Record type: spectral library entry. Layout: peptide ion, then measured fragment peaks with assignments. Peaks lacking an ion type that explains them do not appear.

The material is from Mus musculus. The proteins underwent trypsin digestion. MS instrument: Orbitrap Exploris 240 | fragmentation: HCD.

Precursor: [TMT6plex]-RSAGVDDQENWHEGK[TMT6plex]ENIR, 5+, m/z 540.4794
- (110.071, 999) = imm(H)
- (158.092, 186) = y1-NH3
- (159.091, 307) = imm(W)
- (175.119, 950) = y1
- (230.169, 910) = cleaved tag
- (408.233, 163) = b6^2
- (465.745, 376) = b7^2
- (473.288, 230) = y6^2
- (529.775, 191) = b8^2
- (537.808, 310) = y7^2
- (594.296, 169) = b9^2
- (606.337, 278) = y8^2
- (651.317, 282) = b10^2
Match confidence: 99%

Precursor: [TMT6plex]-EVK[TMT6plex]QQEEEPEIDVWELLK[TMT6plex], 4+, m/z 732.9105
- (159.091, 664) = imm(W)
- (227.102, 92) = int. EP
- (230.170, 727) = cleaved tag
- (316.129, 86) = int. WE
- (376.275, 786) = y1
- (455.213, 186) = int. PEID
- (472.301, 45) = b4^2
- (489.359, 557) = y2
- (536.332, 66) = b5^2
- (600.852, 87) = b6^2
- (602.443, 461) = y3
- (643.361, 46) = y17^4
- (665.373, 212) = b7^2
- (729.894, 679) = b8^2
- (778.420, 45) = b9^2
- (842.942, 433) = b10^2
- (899.480, 72) = b11^2
- (917.566, 134) = y5
- (947.991, 102) = b12-H2O^2
- (956.997, 999) = b12^2
- (1006.529, 183) = b13^2
- (1458.777, 91) = b8
Match confidence: 99%

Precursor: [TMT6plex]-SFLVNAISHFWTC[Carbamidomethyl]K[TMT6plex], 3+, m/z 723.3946
- (110.071, 999) = imm(H)
- (120.081, 227) = imm(F)
- (133.043, 46) = imm(C(cam))
- (159.092, 31) = imm(W)
- (186.087, 42) = int. NA
- (197.103, 95) = int. SH-CO
- (214.118, 46) = int. VN
- (225.098, 118) = int. SH
- (230.170, 296) = cleaved tag
- (257.140, 70) = int. HF-CO
- (285.134, 67) = int. HF
- (317.202, 41) = b1
- (372.167, 71) = int. SHF
- (376.276, 249) = y1
- (464.271, 118) = b2
- (536.306, 295) = y2
- (549.360, 46) = a3
- (554.283, 49) = y6^2
- (554.787, 50) = y6^2 isotope
- (577.354, 378) = b3
- (590.840, 73) = b9-H2O^2
- (599.842, 75) = b9^2
- (637.354, 469) = y3
- (673.380, 52) = b10^2
- (676.423, 340) = b4
- (762.470, 33) = a5
- (790.466, 393) = b5
- (805.423, 30) = y4-H2O
- (823.433, 539) = y4
- (833.508, 60) = a6
- (861.503, 525) = b6
- (946.589, 28) = a7
- (970.502, 374) = y5
- (974.587, 191) = b7
- (1043.607, 166) = b8-H2O
- (1061.619, 246) = b8
- (1107.561, 53) = y6
- (1194.591, 86) = y7
Match confidence: 99%